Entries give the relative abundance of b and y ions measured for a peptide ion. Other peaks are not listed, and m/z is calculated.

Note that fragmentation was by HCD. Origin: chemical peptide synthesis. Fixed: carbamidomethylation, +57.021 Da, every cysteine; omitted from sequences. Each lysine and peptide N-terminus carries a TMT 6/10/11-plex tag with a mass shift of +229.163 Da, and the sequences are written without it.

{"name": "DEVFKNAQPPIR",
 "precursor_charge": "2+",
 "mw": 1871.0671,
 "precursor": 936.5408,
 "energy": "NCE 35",
 "mz": [482.309, 175.119, 764.446, 695.890, 345.197, 474.240, 1390.773, 573.308, 681.404, 699.925, 795.447, 1299.773, 631.861, 1527.885, 1152.705, 1191.677, 849.485, 720.377, 1398.842, 596.342, 1262.714, 610.367, 650.390, 1077.635, 1697.963, 385.256, 576.856, 744.417],
 "int": [100, 96, 79, 74, 57, 57, 38, 27, 24, 23, 23, 20, 19, 17, 16, 16, 15, 14, 13, 12, 12, 9, 9, 9, 9, 8, 8, 6],
 "assignment": ["y4", "y1", "y11 2+", "b8 2+", "b1", "b2", "b8", "b3", "y6", "y10 2+", "y7", "y9", "b7 2+", "y11", "y8", "b6", "b11 2+", "b4", "y10", "b6 2+", "b7", "y5", "y9 2+", "b5", "b11", "y3", "y8 2+", "b9 2+"]}

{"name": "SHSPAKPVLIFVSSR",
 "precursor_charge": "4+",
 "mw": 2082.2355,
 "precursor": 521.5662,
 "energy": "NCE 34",
 "mz": [533.824, 595.320, 421.592, 356.219, 448.251, 459.287, 688.427, 708.404, 349.183, 541.293, 454.261, 631.885, 271.150, 821.488, 175.119, 227.634, 771.982, 744.969, 388.569, 687.937, 1017.609, 496.982, 355.195, 509.308, 317.202, 262.151, 723.456, 298.164, 319.677, 458.961, 920.556, 514.990, 582.351, 818.503],
 "int": [100, 89, 74, 53, 50, 47, 46, 40, 35, 34, 30, 24, 23, 21, 20, 20, 18, 15, 12, 11, 11, 10, 9, 8, 7, 5, 4, 3, 3, 3, 3, 2, 2, 2],
 "assignment": ["b6 2+", "y5", "b8 3+", "b6 3+", "y4", "b9 3+", "b9 2+", "y6", "y3", "b3", "b2", "b8 2+", "b3 2+", "y7", "y1", "b2 2+", "y12 2+", "b10 2+", "b7 3+", "y10 2+", "y9", "b10 3+", "b5 2+", "y9 2+", "b1", "y2", "y11 2+", "y5 2+", "b4 2+", "y10 3+", "y8", "y12 3+", "b7 2+", "b11 2+"]}

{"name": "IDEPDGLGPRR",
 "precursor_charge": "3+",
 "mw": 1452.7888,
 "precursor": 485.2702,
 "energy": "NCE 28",
 "mz": [328.204, 434.243, 799.404, 498.765, 587.324, 458.281, 175.119, 243.151, 640.346, 856.425, 343.254, 556.278],
 "int": [100, 24, 10, 9, 8, 7, 4, 2, 2, 2, 1, 1],
 "assignment": ["y6 2+", "y8 2+", "b5", "y9 2+", "b3", "b2", "y1", "y4 2+", "b10 2+", "b6", "b1", "y10 2+"]}

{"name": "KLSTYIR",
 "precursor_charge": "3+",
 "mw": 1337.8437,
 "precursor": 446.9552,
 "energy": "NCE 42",
 "mz": [175.119, 444.800, 394.276, 294.218, 526.331, 639.346, 752.430, 350.760, 451.266, 552.314, 288.203, 582.873, 587.428, 888.592, 700.512],
 "int": [100, 55, 45, 18, 14, 13, 13, 12, 8, 8, 6, 4, 3, 3, 1],
 "assignment": ["y1", "b4 2+", "b3 2+", "b1 2+", "b5 2+", "y5", "y6", "b2 2+", "y3", "y4", "y2", "b6 2+", "b1", "b4", "b2"]}

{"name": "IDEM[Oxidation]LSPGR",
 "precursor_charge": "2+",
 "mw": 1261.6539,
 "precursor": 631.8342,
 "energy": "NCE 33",
 "mz": [458.281, 175.119, 329.193, 587.324, 343.254, 934.475, 805.387, 416.225, 529.309, 734.359, 920.414, 676.345, 847.443, 232.140],
 "int": [100, 45, 45, 45, 43, 24, 19, 18, 15, 13, 13, 10, 9, 3],
 "assignment": ["b2", "y1", "y3", "b3", "b1", "b6", "y7", "y4", "y5", "b4", "y8", "y6", "b5", "y2"]}

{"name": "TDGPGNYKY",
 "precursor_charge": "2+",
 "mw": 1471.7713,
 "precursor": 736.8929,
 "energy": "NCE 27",
 "mz": [1027.541, 446.245, 646.356, 970.520, 1142.568, 503.266, 539.339, 331.218, 934.447, 702.402, 771.383, 873.467],
 "int": [100, 73, 40, 15, 14, 13, 9, 8, 7, 6, 5, 4],
 "assignment": ["y7", "b2", "b8 2+", "y6", "y8", "b3", "y2", "b1", "b7", "y3", "b6", "y5"]}

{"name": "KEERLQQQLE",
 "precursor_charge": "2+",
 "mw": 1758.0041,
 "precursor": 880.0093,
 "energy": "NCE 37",
 "mz": [749.941, 685.911, 621.882, 1043.548, 806.483, 914.505, 587.428, 716.471, 845.513, 557.853, 148.060, 1172.591, 261.145, 1001.614, 1242.757, 1114.698, 1370.816, 389.203],
 "int": [100, 69, 46, 42, 39, 39, 36, 35, 22, 18, 15, 15, 9, 8, 8, 5, 5, 4],
 "assignment": ["b8 2+", "b7 2+", "b6 2+", "y8", "b9 2+", "y7", "b1", "b2", "b3", "b5 2+", "y1", "y9", "y2", "b4", "b6", "b5", "b7", "y3"]}

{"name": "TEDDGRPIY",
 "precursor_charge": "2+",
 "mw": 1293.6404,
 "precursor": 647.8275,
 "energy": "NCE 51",
 "mz": [575.287, 690.314, 331.218, 460.260, 605.341, 295.165, 747.336, 557.291, 392.218, 182.081, 720.367, 548.319],
 "int": [100, 83, 44, 44, 33, 23, 22, 17, 15, 11, 10, 5],
 "assignment": ["b3", "b4", "b1", "b2", "y5", "y2", "b5", "b8 2+", "y3", "y1", "y6", "y4"]}

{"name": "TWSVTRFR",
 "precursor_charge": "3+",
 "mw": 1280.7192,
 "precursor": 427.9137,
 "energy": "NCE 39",
 "mz": [604.329, 175.119, 331.218, 517.297, 322.187, 476.262, 480.777, 383.222, 579.336, 765.437, 703.398, 290.172, 339.706, 239.648, 478.288, 678.405, 804.445, 951.516],
 "int": [100, 90, 67, 62, 55, 55, 20, 18, 13, 13, 12, 10, 8, 7, 7, 5, 3, 3],
 "assignment": ["b3", "y1", "b1", "b2", "y2", "y7 2+", "b6 2+", "y6 2+", "y4", "y6", "b4", "y4 2+", "y5 2+", "y3 2+", "y3", "y5", "b5", "y7"]}

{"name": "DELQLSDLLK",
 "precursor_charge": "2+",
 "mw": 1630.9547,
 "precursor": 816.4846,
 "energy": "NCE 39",
 "mz": [376.276, 474.240, 715.382, 602.444, 1030.525, 345.197, 587.324, 804.503, 489.360, 828.466, 917.587, 1143.609, 717.471, 915.498, 1045.646, 1256.694, 1158.729, 1287.772],
 "int": [100, 89, 82, 75, 65, 58, 53, 44, 37, 31, 26, 21, 17, 13, 12, 12, 11, 7],
 "assignment": ["y1", "b2", "b4", "y3", "b7", "b1", "b3", "y5", "y2", "b5", "y6", "b8", "y4", "b6", "y7", "b9", "y8", "y9"]}

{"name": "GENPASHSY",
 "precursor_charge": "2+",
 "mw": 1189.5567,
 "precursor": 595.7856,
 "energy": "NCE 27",
 "mz": [505.249, 785.399, 461.733, 698.367, 406.172, 530.277, 493.204, 269.113, 661.294, 922.458, 416.234, 627.330, 182.081, 775.337],
 "int": [100, 94, 56, 42, 29, 25, 14, 8, 8, 8, 5, 4, 2, 2],
 "assignment": ["b8 2+", "b6", "b7 2+", "b5", "y3", "b3", "y4", "y2", "y6", "b7", "b2", "b4", "y1", "y7"]}

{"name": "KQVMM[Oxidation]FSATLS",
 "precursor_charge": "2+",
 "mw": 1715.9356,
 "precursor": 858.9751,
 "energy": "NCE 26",
 "mz": [749.912, 699.388, 806.454, 663.869, 620.353, 546.819, 587.428, 219.134, 814.555, 945.596, 1092.631, 715.487, 1239.699, 1326.731, 1397.769, 320.182],
 "int": [100, 48, 36, 33, 15, 10, 5, 4, 4, 4, 3, 2, 2, 2, 2, 1],
 "assignment": ["b9 2+", "b8 2+", "b10 2+", "b7 2+", "b6 2+", "b5 2+", "b1", "y2", "b3", "b4", "b5", "b2", "b6", "b7", "b8", "y3"]}